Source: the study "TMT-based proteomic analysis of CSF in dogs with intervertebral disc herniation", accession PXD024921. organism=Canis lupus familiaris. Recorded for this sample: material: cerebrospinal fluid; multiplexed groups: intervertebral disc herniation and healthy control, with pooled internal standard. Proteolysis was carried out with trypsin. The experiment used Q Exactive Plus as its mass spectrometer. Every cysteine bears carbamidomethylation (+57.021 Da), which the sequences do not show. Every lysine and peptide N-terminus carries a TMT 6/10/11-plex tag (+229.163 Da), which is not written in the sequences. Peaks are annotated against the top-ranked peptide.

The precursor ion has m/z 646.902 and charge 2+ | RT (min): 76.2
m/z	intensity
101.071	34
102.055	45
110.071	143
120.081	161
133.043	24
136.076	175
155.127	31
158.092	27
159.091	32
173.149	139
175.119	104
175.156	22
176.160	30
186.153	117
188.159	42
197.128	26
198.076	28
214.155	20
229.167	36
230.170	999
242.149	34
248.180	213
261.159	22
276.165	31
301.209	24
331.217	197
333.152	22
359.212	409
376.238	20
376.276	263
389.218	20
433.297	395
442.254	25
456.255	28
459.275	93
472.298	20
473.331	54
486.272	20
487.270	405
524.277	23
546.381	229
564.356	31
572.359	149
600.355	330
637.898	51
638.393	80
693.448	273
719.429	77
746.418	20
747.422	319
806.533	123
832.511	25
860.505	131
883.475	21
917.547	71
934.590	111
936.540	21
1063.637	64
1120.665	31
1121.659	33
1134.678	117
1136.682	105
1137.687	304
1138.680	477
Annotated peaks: 376.276: y1 +K | 433.297: y2 +G | 546.381: y3 +L | 693.448: y4 +F | 806.533: y5 +L | 934.590: y6 +Q | 359.212: b1 +E | 487.270: b2 +Q | 600.355: b3 +L | 747.422: b4 +F | 860.505: b5 +L | 331.217: a1 | 459.275: a2 | 572.359: a3 | 719.429: a4 | 832.511: a5 | 637.898: parent-H2O 2+ | 638.393: parent-NH3 2+ | 214.155: int(QL-CO) | 242.149: int(QL) | 261.159: int(LF) | 389.218: int(QLF) | 101.071: Imm-Q | 102.055: Imm-E | 120.081: Imm-F | 230.170: intact tag
Call: EQLFLGK (near certain)
Modified residues: only the fixed ones
Chemical formula: C55[13C]8H103N11[15N]2O15
Theoretical neutral mass: 1291.7906 Da
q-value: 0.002